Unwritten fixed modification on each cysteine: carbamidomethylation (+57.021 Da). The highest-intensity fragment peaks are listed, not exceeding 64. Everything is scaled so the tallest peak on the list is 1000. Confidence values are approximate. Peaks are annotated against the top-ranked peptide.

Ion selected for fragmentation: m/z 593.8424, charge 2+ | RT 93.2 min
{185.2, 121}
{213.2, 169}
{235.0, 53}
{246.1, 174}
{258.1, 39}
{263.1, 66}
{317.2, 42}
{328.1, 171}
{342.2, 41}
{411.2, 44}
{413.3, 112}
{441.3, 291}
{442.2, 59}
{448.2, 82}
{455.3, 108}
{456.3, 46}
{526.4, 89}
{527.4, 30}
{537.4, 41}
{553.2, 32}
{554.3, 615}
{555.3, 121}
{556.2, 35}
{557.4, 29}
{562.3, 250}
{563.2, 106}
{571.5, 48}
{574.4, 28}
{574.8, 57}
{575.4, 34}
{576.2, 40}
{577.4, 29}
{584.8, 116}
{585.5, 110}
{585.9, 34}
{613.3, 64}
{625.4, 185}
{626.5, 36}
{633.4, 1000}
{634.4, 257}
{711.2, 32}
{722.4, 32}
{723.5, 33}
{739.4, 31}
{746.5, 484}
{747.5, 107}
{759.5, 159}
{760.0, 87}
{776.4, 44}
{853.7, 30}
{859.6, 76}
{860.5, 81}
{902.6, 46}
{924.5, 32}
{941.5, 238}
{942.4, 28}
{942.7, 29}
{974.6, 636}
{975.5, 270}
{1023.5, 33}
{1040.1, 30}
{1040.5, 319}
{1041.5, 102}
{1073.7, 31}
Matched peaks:
246.1,y2
317.2,y3
448.2,y4
562.3,y5
633.4,y6
746.5,y7
859.6,y8
974.6,y9
1073.7,y10
213.2,b2
328.1,b3
441.3,b4
554.3,b5
625.4,b6
739.4,b7
941.5,b9
1040.5,b10
722.4,b7-NH3
924.5,b9-NH3
1023.5,b10-NH3
185.2,a2
413.3,a4
526.4,a5
584.8,precursor-H2O²⁺
442.2,b4 iso1
555.3,b5 iso1
563.2,y5 iso1
626.5,b6 iso1
634.4,y6 iso1
747.5,y7 iso1
942.4,b9 iso1
975.5,y9 iso1
1041.5,b10 iso1
Assignment: LVDLIANMAVK (prob. 0.99)
Modified residues: none
Formula: C53H95N13O15S
Explained intensity: 80%
Bonds covered: 10 of 10
Measured neutral mass: 1185.670 Da

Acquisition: The sample comes from Prymnesium parvum. Recorded for this sample: strain: 12B1; material: lyophilized cell pellet; extract: tryptic peptides (urea/SDS lysate). Enzymatic digestion was performed using trypsin. Instrument: Orbitrap Fusion; fragmentation: CID. Fragment tolerance: 0.5 m/z.